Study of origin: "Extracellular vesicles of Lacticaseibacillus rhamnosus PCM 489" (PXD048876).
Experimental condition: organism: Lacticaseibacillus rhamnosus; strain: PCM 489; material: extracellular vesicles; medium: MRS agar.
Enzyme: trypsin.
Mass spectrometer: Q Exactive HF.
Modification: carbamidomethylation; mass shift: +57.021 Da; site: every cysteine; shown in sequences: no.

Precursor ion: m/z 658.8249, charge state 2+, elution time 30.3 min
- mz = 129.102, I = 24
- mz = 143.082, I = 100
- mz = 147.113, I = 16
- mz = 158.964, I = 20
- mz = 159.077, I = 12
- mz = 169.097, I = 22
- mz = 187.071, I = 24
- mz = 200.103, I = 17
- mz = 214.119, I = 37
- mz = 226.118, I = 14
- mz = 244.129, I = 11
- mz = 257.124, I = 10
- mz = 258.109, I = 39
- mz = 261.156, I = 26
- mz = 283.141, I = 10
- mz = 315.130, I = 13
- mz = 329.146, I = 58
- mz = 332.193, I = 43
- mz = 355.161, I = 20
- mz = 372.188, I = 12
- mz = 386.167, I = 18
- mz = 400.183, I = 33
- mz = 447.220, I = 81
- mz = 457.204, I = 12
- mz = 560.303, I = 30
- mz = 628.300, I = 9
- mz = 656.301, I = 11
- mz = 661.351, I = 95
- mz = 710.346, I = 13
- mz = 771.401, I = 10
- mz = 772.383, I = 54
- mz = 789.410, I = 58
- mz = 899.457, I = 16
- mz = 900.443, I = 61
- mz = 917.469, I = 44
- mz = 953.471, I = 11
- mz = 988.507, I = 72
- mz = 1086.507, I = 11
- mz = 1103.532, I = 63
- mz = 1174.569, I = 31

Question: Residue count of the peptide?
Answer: Number of residues: 13.

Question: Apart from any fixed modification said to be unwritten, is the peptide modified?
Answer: None to report.

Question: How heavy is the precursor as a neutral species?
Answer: 1315.635 Da, found by subtracting 1.00728 from the m/z and multiplying the difference by 2.

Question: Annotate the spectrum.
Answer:
mz,ion
129.102,y1-H2O
143.082,b2
147.113,y1
159.077,internal AD-CO
187.071,internal AD
200.103,internal AQ
214.119,b3
244.129,y2-NH3
257.124,internal QQ
258.109,internal AAD
261.156,y2
315.130,internal DAQ
329.146,b4
332.193,y3
372.188,a5
386.167,internal ADAQ
400.183,b5
447.220,y4
560.303,y5
656.301,b7
661.351,y6
771.401,y7-H2O
772.383,y7-NH3
789.410,y7
899.457,y8-H2O
900.443,y8-NH3
917.469,y8
988.507,y9
1086.507,y10-NH3
1103.532,y10
1174.569,y11

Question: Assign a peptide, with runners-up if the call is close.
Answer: {"AAADAQQTIDANK": 0.99}